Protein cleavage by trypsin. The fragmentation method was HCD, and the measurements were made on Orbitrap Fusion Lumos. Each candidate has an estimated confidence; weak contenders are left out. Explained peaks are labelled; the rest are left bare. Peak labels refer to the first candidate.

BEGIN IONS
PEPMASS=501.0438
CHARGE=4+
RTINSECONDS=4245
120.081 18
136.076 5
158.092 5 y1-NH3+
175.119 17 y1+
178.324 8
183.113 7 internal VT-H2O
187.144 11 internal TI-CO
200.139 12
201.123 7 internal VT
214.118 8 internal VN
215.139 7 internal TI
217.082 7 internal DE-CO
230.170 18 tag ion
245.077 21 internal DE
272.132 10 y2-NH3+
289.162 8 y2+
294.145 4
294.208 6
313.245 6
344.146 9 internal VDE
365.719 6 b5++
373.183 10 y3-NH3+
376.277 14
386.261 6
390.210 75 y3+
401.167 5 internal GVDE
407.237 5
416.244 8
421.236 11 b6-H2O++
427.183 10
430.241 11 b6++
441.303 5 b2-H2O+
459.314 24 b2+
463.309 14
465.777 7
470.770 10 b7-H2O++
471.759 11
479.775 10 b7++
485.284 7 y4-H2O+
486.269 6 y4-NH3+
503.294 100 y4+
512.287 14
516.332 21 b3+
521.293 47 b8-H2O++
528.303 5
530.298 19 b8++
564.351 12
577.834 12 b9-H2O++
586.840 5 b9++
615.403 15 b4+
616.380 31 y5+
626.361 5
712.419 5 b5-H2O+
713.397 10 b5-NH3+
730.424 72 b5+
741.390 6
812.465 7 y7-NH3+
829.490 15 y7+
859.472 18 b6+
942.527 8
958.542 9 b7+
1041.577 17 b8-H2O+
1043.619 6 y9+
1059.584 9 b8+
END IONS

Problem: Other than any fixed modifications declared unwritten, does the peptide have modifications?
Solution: Yes. Modification list: a TMT 6/10/11-plex tag on K2.

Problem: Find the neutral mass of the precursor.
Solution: 2000.146 Da [(m/z − 1.00728) × 4].

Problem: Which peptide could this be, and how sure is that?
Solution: TK[TMT6plex]GVDEVTIVNILTNR
Certainty: firm, 99%

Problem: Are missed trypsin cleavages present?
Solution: 1: after K2.

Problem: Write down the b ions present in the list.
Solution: b2, b3, b4, b5, b6, b7, b8 and b9.